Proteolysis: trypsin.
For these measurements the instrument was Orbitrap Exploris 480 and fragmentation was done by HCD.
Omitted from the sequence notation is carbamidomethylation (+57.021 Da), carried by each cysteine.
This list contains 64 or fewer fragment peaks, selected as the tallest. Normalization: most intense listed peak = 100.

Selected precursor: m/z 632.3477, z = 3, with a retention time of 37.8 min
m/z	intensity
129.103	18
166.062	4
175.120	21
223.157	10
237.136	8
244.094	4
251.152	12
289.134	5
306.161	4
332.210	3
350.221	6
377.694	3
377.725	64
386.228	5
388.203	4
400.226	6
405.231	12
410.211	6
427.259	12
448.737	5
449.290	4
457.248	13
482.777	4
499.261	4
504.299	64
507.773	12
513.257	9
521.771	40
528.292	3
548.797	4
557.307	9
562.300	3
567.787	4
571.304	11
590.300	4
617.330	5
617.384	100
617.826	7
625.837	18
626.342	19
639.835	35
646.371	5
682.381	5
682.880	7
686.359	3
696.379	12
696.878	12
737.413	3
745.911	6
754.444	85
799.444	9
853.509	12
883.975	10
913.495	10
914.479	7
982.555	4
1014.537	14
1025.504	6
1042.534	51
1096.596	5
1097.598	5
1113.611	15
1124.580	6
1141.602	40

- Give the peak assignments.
  * 175.120 = y(1)+
* 306.161 = y(2)+
* 405.231 = y(3)+
* 504.299 = y(4)+
* 617.384 = y(5)+
* 754.444 = y(6)+
* 377.725 = y(6)++
* 853.509 = y(7)+
* 427.259 = y(7)++
* 982.555 = y(8)+
* 1096.596 = y(9)+
* 548.797 = y(9)++
* 883.975 = y(15)++
* 528.292 = b(4)+
* 686.359 = b(6)+
* 799.444 = b(7)+
* 400.226 = b(7)++
* 913.495 = b(8)+
* 457.248 = b(8)++
* 1042.534 = b(9)+
* 521.771 = b(9)++
* 1141.602 = b(10)+
* 571.304 = b(10)++
* 639.835 = b(11)++
* 696.379 = b(12)++
* 745.911 = b(13)++
* 289.134 = y(2)-NH3+
* 388.203 = y(3)-NH3+
* 737.413 = y(6)-NH3+
* 482.777 = y(8)-H2O++
* 448.737 = b(8)-NH3++
* 1025.504 = b(9)-NH3+
* 513.257 = b(9)-NH3++
* 1124.580 = b(10)-NH3+
* 562.300 = b(10)-H2O++
* 1014.537 = a(9)+
* 1113.611 = a(10)+
* 626.342 = prec-H2O+++
* 223.157 = int(HL-CO)
* 237.136 = int(VH)
* 244.094 = int(NE)
* 251.152 = int(HL)
* 350.221 = int(VHL)
* 449.290 = int(VHLV)
* 696.878 = b(12)++ M+1
* 1097.598 = y(9)+ M+1

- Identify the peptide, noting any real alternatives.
  KNERSALNEVHLVVMR
Conf.: 99%

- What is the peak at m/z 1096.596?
  That peak, m/z 1096.596, is y(9)+: the last 9 residues (NEVHLVVMR), charge 1+.

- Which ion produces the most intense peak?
  m/z: 617.384 | Ion: y(5)+ | Description: the last 5 residues (LVVMR), charge 1+